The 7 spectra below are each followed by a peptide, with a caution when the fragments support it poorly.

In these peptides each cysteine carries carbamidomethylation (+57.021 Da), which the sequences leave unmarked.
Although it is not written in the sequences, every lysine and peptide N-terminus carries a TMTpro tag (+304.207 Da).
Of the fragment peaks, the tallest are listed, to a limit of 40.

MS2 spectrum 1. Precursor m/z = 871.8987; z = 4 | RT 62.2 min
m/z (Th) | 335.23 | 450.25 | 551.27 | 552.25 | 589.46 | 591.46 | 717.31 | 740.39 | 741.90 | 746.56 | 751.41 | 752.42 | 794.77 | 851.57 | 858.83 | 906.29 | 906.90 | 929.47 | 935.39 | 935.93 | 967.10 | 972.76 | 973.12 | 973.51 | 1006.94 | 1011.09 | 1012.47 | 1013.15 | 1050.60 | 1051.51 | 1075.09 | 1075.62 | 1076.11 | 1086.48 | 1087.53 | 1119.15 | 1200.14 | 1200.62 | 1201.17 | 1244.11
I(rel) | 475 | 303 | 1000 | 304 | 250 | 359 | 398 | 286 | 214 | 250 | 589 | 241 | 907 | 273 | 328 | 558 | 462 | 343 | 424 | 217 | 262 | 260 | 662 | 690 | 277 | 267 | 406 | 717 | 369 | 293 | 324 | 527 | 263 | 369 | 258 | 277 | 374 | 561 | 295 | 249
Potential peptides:
- NVACKN(+0.98)GQTNCYQSYSTM(+15.99)SITDCR with an M+1 precursor - 60%
- NVACKNGQTN(+0.98)CYQSYSTM(+15.99)SITDCR with an M+1 precursor - 10%
Precursor neutral mass: 3483.566 Da (M+1 peak)
Ions assigned, taking the likeliest candidate: 551.27 is y4, 751.41 is y6, 335.23 is y2, 1086.48 is y9, 591.46 is b5^2+, 552.25 is y4 iso1, 450.25 is y3, 1087.53 is y9 iso1, 589.46 is b3, 752.42 is y6 iso1, 741.90 is b8^2+

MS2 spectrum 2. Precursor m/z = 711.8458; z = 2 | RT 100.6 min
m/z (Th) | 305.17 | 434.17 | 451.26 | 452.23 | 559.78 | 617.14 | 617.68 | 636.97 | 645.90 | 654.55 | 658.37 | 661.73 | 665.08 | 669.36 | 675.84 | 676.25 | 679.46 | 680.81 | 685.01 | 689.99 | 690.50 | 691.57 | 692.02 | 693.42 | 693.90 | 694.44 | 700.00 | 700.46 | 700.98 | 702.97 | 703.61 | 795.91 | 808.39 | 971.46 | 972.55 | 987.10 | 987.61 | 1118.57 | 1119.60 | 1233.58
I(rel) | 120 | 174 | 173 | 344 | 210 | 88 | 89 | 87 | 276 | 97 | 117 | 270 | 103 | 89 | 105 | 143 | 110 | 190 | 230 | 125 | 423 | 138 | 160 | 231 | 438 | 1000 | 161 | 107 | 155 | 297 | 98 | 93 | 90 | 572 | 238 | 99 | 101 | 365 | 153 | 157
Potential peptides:
- FLQDYFDGN - 99%
Bonds covered: 5 of 8
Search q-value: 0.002
Taxon: Homo sapiens
Precursor neutral mass: 1421.677 Da
Ions assigned: 971.46 is y8, 1118.57 is b6, 452.23 is y4 or b1, 702.97 is prec-H2O^2+, 972.55 is y8 iso1, 693.42 is b3, 434.17 is y4-H2O, 1233.58 is b7, 1119.60 is b6 iso1, 676.25 is b3-NH3, 305.17 is y3, 808.39 is b4

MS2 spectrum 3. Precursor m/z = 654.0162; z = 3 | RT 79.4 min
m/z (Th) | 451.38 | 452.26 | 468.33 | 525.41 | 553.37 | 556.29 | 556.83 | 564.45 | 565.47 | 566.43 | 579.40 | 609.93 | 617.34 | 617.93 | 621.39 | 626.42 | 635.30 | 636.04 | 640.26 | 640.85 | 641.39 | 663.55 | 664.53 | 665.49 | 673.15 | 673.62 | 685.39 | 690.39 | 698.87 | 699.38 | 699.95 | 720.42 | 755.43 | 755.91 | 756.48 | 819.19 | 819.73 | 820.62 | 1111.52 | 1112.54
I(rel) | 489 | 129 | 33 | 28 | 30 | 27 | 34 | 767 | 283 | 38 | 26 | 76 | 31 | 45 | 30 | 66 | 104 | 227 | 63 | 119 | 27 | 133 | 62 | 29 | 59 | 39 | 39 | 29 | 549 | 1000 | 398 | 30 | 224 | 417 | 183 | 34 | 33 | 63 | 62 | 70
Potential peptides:
- SN(+0.98)NVEM(+15.99)DWVLK - 45%
- SNN(+0.98)VEM(+15.99)DWVLK - 45%
Localization is not certain.
Taxon: Homo sapiens
Precursor neutral mass: 1959.027 Da
Ions assigned, taking the likeliest candidate: 564.45 is y2, 698.87 is b9^2+, 451.38 is y1, 565.47 is y2 iso1, 755.43 is b10^2+, 663.55 is y3, 452.26 is y1 iso1, 1111.52 is b7, 664.53 is y3 iso1, 720.42 is b4, 621.39 is b3

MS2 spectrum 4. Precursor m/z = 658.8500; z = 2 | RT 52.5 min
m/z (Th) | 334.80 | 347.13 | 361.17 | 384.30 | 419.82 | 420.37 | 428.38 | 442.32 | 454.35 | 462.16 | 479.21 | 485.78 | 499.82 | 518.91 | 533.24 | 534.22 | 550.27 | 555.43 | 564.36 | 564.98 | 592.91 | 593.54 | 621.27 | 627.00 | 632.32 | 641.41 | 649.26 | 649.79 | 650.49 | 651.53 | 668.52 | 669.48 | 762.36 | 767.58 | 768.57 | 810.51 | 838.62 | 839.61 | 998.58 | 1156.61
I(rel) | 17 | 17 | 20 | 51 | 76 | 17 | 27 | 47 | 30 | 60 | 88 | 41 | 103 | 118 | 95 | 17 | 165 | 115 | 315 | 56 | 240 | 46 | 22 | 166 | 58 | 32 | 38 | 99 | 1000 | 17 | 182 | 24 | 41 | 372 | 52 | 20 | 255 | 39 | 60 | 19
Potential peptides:
- HIIVACEGN - 99%
Bonds covered: 8 of 8
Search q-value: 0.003
Taxon: Bos taurus
Precursor neutral mass: 1315.685 Da
Ions assigned: 767.58 is b4, 564.36 is b7^2+, 838.62 is b5, 592.91 is b8^2+, 668.52 is b3, 550.27 is y5, 555.43 is b2, 499.82 is b6^2+, 649.79 is prec-H2O^2+, 533.24 is y5-NH3, 479.21 is y4, 419.82 is b5^2+, 998.58 is b6, 462.16 is y4-NH3, 632.32 is y6-NH3, 768.57 is b4 iso1, 384.30 is b4^2+, 442.32 is b1, 762.36 is y7, 839.61 is b5 iso1, 649.26 is y6, 669.48 is b3 iso1, 534.22 is y5-NH3 iso1

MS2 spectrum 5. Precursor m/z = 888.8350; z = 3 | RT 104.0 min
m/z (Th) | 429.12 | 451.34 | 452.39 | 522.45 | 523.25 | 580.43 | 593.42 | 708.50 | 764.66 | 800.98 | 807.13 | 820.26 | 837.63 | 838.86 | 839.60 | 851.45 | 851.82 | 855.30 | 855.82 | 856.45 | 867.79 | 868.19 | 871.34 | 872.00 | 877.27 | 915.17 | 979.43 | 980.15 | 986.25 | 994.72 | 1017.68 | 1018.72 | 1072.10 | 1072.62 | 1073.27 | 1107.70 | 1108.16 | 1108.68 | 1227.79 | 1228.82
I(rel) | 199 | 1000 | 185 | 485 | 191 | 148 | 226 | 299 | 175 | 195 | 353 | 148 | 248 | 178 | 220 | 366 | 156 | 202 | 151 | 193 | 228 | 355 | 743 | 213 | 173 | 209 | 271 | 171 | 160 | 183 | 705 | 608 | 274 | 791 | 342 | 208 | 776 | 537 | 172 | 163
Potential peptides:
- ILNN(+0.98)SGLPITSAIDLEDAAK - 45%
- ILN(+0.98)NSGLPITSAIDLEDAAK - 40%
Localization is not certain.
Taxon: Homo sapiens
Precursor neutral mass: 2663.483 Da
Ions assigned, taking the likeliest candidate: 451.34 is y1, 1017.68 is b7, 522.45 is y2, 708.50 is y4, 1072.10 is b18^2+, 979.43 is b16^2+, 837.63 is y5, 593.42 is y3, 1107.70 is b19^2+, 452.39 is y1 iso1, 1227.79 is b9, 1228.82 is b9 iso1

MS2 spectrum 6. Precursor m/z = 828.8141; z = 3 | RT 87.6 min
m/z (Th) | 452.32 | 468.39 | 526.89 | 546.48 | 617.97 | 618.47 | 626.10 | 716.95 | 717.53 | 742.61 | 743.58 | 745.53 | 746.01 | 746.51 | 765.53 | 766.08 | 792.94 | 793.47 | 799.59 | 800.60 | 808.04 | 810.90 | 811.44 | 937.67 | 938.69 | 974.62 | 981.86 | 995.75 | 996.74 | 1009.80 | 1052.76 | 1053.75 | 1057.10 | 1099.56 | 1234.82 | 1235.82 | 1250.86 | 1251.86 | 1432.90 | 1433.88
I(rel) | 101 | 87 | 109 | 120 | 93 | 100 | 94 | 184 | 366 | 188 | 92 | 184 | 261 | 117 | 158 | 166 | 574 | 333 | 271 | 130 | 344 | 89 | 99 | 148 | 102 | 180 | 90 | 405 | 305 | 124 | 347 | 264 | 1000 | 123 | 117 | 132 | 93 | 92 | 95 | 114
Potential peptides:
- VAAPVGPVGPTPTVLPMGAPVPR - 90%
Bonds covered: 8 of 22
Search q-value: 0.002
Taxon: Homo sapiens
Precursor neutral mass: 2483.420 Da
Ions assigned: 995.75 is b8, 1052.76 is b9, 996.74 is b8 iso1, 799.59 is b6, 1053.75 is b9 iso1, 742.61 is b5, 745.53 is y15^2+, 716.95 is y14^2+, 765.53 is b14-H2O^2+, 937.67 is y9, 800.60 is b6 iso1, 546.48 is b3, 1234.82 is y12, 526.89 is b9^2+, 938.69 is y9 iso1, 1432.90 is y14, 626.10 is b11^2+, 617.97 is y12^2+, 1250.86 is b11, 743.58 is b5 iso1, 1251.86 is b11 iso1, 468.39 is y4

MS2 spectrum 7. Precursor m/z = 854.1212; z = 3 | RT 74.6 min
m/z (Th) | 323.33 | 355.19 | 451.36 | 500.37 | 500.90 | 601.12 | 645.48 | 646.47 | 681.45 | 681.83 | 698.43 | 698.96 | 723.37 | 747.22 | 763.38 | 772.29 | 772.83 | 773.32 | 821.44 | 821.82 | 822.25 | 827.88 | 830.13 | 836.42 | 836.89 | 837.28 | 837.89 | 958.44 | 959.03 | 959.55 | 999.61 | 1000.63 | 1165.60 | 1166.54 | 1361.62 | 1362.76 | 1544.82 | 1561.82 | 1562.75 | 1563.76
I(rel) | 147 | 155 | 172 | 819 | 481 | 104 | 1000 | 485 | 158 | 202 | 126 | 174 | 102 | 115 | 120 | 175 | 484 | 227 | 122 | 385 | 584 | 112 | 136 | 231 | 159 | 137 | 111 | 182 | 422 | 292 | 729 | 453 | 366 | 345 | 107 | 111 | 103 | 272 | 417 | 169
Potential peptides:
- STT(+79.97)PPPAEPVSLPQEPPK - 65%
- ST(+79.97)TPPPAEPVSLPQEPPK - 15%
- S(+79.97)TTPPPAEPVSLPQEPPK - 5%
Localization is not certain.
Taxon: Homo sapiens
Precursor neutral mass: 2559.342 Da
Ions assigned, taking the likeliest candidate: 645.48 is y3, 500.37 is y6^2+, 999.61 is y6, 646.47 is y3 iso1, 1000.63 is y6 iso1, 821.82 is prec-H3PO4^3+, 1165.60 is b8, 1561.82 is b12, 681.83 is b10^2+, 958.44 is b15^2+ or b16-H3PO4^2+, 451.36 is y1, 323.33 is y3^2+, 830.13 is b13^2+, 698.43 is y10^2+, 763.38 is y11^2+, 1362.76 is b10 iso1, 1361.62 is b10

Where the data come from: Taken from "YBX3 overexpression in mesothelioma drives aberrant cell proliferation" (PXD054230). The sample was sourced from Homo sapiens. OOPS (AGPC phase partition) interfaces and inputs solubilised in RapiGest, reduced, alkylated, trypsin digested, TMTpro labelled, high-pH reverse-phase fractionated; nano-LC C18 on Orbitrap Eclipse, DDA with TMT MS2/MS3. The enzyme used for digestion was trypsin. Fragmentation | CID. Fragments were measured at unit resolution, so match them within 0.5 m/z.